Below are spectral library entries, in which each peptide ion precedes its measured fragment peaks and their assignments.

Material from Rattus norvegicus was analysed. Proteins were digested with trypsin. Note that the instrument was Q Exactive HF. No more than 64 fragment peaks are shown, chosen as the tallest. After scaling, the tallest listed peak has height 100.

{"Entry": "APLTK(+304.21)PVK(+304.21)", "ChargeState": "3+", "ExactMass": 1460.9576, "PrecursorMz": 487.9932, "data": [[110.071,35],[141.102,27,"a2"],[169.097,26,"b2"],[169.134,6],[183.149,26],[211.144,11],[230.170,11],[233.180,4],[264.171,5,"b3-H2O"],[282.181,4,"b3"],[294.181,11,"internal PLT-H2O"],[305.215,52,"intact tag"],[312.192,6,"internal PLT"],[323.225,15],[365.218,6,"b4-H2O"],[388.288,55],[405.314,4],[406.262,5],[432.256,5],[451.320,64,"y1"],[461.305,8],[504.348,4],[516.347,15],[534.357,12],[536.282,7],[544.342,10],[550.389,14,"y2"],[562.351,7],[564.404,18],[578.310,6],[603.415,4],[629.431,8,"y3-H2O"],[635.351,6],[646.439,4],[647.442,6,"y3"],[648.445,13],[657.425,4],[661.457,28],[700.467,6],[715.370,16],[726.484,9],[737.517,7],[744.494,10,"internal PLTK(+304.21)"],[797.521,5,"b5-H2O"],[814.422,9],[820.553,4],[828.454,4],[837.501,4],[838.564,9],[924.624,5],[939.612,5],[967.607,22],[1025.671,8],[1068.655,4],[1079.744,14,"y4"],[1096.650,13],[1153.671,12],[1180.792,18,"y5"],[1236.707,4],[1293.876,100,"y6"],[1746.060,4],[1774.057,6],[1786.985,6],[1793.004,4]]}
Match probability: 99%

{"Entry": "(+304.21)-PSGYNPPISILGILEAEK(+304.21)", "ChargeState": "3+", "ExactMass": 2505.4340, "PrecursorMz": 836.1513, "data": [[120.081,9],[136.076,15,"imm. Y"],[173.128,2,"internal IS-CO"],[175.119,2],[201.123,2,"internal IS"],[230.170,4],[240.098,2],[243.134,3,"internal LE"],[257.124,3],[280.202,3],[284.197,3,"internal ILG"],[292.129,5],[305.214,4,"intact tag"],[308.197,7,"internal PPI"],[323.224,2],[348.257,3],[377.218,16],[395.229,8,"internal PPIS"],[418.298,3],[429.748,3],[451.320,23,"y1"],[490.302,6],[546.321,3,"b3"],[562.352,3,"y2-H2O"],[580.362,20,"y2"],[621.396,2,"internal PPISIL"],[639.382,4],[651.400,22,"y3"],[676.384,5],[678.418,5],[709.384,12,"b4"],[745.404,4],[759.419,3],[762.432,3,"y4-H2O"],[763.416,9,"y4-NH3"],[780.442,23,"y4"],[791.504,2],[795.432,4,"a5"],[822.424,6],[823.427,100,"b5"],[858.488,2],[876.500,10,"y5-NH3"],[893.526,18,"y5"],[903.453,3,"b6-NH3"],[920.479,16,"b6"],[1005.541,28],[1006.612,2,"y6"],[1017.532,8,"b7"],[1063.631,11,"y7"],[1102.623,4,"a8"],[1113.589,2,"b8-NH3"],[1130.617,18,"b8"],[1168.606,7],[1176.715,3,"y8"],[1182.612,4],[1198.635,9],[1217.648,15,"b9"],[1296.666,4],[1312.722,11,"b10-H2O"],[1330.734,4,"b10"],[1424.724,3],[1443.817,4,"b11"],[1500.839,7,"b12"],[1670.788,2]]}
Match probability: 99%

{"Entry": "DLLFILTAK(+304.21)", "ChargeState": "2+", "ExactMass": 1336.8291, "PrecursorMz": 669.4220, "data": [[110.071,8],[120.081,40,"imm. F"],[136.076,11],[159.092,5],[169.097,6],[173.128,4],[175.119,6],[185.092,4],[199.181,5,"internal LL-CO"],[201.123,40,"a2"],[227.175,7,"internal LL"],[229.118,82,"b2"],[230.170,16],[233.165,25,"internal LF-CO"],[233.180,5],[240.134,5],[261.160,26,"internal LF"],[297.180,12],[305.215,14,"intact tag"],[308.159,4],[323.225,5],[324.189,4,"b3-H2O"],[327.166,5],[330.164,4],[342.202,100,"b3"],[348.257,5],[374.244,8,"internal LLF"],[376.187,12],[384.176,8],[388.288,7],[418.298,7],[440.251,4],[440.283,7],[451.320,86,"y1"],[452.214,8],[461.276,7,"a4"],[469.240,14],[483.245,7],[489.271,36,"b4"],[522.357,59,"y2"],[548.373,21],[554.294,5],[564.404,7],[602.354,8,"b5"],[605.394,7,"y3-H2O"],[623.405,91,"y3"],[627.414,9],[635.350,5],[693.447,4],[718.478,10,"y4-H2O"],[726.447,15],[735.403,19],[736.489,85,"y4"],[764.484,6],[825.516,4],[831.561,4,"y5-H2O"],[849.573,29,"y5"],[940.544,10],[996.507,5],[996.641,10,"y6"],[1011.580,8],[1110.648,4],[1182.623,4],[1282.712,4]]}
Match probability: 99%